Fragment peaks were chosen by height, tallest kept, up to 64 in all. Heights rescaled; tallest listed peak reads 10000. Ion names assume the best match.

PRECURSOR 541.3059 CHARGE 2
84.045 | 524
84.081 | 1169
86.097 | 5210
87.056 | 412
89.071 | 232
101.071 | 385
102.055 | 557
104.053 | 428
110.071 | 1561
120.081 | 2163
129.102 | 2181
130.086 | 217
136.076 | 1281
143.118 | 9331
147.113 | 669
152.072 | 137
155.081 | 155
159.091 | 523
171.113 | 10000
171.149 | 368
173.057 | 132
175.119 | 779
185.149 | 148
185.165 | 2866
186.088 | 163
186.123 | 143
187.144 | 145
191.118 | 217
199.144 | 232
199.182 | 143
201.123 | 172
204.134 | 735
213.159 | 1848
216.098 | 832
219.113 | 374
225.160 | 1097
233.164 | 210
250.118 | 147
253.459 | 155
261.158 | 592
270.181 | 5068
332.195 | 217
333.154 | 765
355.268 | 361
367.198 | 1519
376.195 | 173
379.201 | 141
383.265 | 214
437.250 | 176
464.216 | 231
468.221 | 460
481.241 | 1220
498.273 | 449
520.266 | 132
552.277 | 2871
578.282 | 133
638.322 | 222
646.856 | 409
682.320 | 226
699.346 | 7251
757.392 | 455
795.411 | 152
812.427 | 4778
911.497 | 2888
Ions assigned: 147.113 [y1]; 204.134 [y2]; 367.198 [y3]; 481.241 [y4]; 552.277 [y5]; 699.346 [y6]; 812.427 [y7]; 911.497 [y8]; 171.113 [b2]; 270.181 [b3]; 383.265 [b4]; 129.102 [y1-H2O]; 130.086 [y1-NH3]; 186.123 [y2-H2O]; 464.216 [y4-NH3]; 682.320 [y6-NH3]; 143.118 [a2]; 355.268 [a4]; 171.149 [VV-CO internal]; 185.165 [VL-CO internal]; 186.088 [AN internal]; 191.118 [FA-CO internal]; 199.144 [VV internal]; 213.159 [VL internal]; 219.113 [FA internal]; 233.164 [LF-CO internal]; 261.158 [LF internal]; 332.195 [LFA internal]; 333.154 [FAN internal]; 84.081 [imm(K-NH3)]; 86.097 [imm(L/I)]; 87.056 [imm(N)]; 120.081 [imm(F)]; 136.076 [imm(Y)]
Candidate: AVVLFANYGK
Reliability: 0.99
Lower-ranked matches: none
Error: +0.4 ppm | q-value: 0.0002 | From protein: TIR domain-containing protein (NEMVEDRAFT_v1g243976, A7SAI7) | Location: 269-278 | Species: Nematostella vectensis | Measured neutral mass: 1080.597 Da

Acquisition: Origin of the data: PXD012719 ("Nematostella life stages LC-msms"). The sample was obtained from Nematostella vectensis. Protein cleavage by trypsin. Instrument = Q Exactive. Processing: isotope clusters collapsed and converted to charge 1; other peaks left as measured.